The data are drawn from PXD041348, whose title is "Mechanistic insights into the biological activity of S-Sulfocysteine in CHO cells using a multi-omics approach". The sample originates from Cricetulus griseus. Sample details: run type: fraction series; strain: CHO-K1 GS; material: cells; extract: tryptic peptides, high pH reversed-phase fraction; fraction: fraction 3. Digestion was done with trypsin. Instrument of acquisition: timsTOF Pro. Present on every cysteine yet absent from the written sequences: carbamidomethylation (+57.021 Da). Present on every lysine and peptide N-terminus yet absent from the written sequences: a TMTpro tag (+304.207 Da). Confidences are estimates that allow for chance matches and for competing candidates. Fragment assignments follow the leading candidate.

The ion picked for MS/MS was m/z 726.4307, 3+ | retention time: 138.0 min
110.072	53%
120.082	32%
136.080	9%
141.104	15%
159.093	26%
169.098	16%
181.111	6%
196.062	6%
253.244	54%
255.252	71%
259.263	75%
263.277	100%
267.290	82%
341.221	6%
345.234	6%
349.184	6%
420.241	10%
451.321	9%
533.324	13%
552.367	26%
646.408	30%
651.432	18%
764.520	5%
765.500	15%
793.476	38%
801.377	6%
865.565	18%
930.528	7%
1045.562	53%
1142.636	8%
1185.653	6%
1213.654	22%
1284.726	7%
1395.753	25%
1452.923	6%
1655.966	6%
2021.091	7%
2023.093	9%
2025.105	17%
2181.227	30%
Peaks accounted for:
| m/z | ion |
|---|---|
| 451.321 | y1 +K |
| 552.367 | y2 +T |
| 651.432 | y3 +V |
| 764.520 | y4 +L |
| 865.565 | y5 +T |
| 420.241 | b1 +D |
| 533.324 | b2 +I |
| 646.408 | b3 +L |
| 793.476 | b4 +F |
| 930.528 | b5 +H |
| 1045.562 | b6 +D |
| 1213.654 | b8 +PA |
| 1395.753 | b10-H2O |
| 1185.653 | a8 |
| 110.072 | immonium H |
| 120.082 | immonium F |
First choice: DILFHDPAVTLVTK
Confidence: 99%
Could also be: none
Mods: only the fixed ones
Molecular formula: C89[13C]14H167N19[15N]4O27
Calculated mass: 2176.2753 Da
Error: -2.3 ppm
Intensity explained: 38%
Cleavages seen: 12 of 13
Protein match: Pantetheinase (Vnn1, G3I740)
Residues: 214-227
Taxon: Cricetulus griseus
Termini: one end was not made by the enzyme
Residues whose order the peaks leave open: P7-A8